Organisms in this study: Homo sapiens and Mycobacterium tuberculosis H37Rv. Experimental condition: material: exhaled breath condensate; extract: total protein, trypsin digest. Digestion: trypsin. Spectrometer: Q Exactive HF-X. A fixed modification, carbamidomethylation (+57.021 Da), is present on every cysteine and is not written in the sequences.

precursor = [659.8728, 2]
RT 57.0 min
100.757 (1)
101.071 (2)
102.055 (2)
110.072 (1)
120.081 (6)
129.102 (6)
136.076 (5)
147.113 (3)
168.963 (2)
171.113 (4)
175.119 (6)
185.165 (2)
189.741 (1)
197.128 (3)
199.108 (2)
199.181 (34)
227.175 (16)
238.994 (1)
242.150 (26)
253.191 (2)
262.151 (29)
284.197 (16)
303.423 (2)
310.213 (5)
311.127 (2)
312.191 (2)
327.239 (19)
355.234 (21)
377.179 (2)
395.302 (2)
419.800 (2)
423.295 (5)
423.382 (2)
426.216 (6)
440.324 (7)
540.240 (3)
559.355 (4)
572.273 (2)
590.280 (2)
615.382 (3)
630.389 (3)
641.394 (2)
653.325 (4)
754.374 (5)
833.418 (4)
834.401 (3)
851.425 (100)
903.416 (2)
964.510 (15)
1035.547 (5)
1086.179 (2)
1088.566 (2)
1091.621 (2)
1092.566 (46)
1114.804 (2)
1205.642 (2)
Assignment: LLGALPTLYDSR
Match confidence: 0.99
Mods: none
Molecular formula: C60H99N15O18
Monoisotopic mass: 1317.7293 Da
Precursor mass error: +1.4 ppm
Explained intensity: 82%
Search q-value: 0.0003
From protein: Possible SOJ/para-related protein (Rv3213c, O05853)
Precursor neutral mass: 1317.731 Da
Fragment ions: 136.076: Y immonium | 171.113: internal LG | 175.119: y1 | 199.108: internal PT | 199.181: a2 | 227.175: b2 | 242.150: internal LGA | 262.151: y2 | 284.197: b3 | 312.191: internal LPT | 327.239: a4 | 355.234: b4 | 377.179: y3 | 426.216: y7^2 | 540.240: y4 | 590.280: internal PTLYD | 653.325: y5 | 754.374: y6 | 833.418: y7-H2O | 834.401: y7-NH3 | 851.425: y7 | 964.510: y8 | 1035.547: y9 | 1092.566: y10 | 1205.642: y11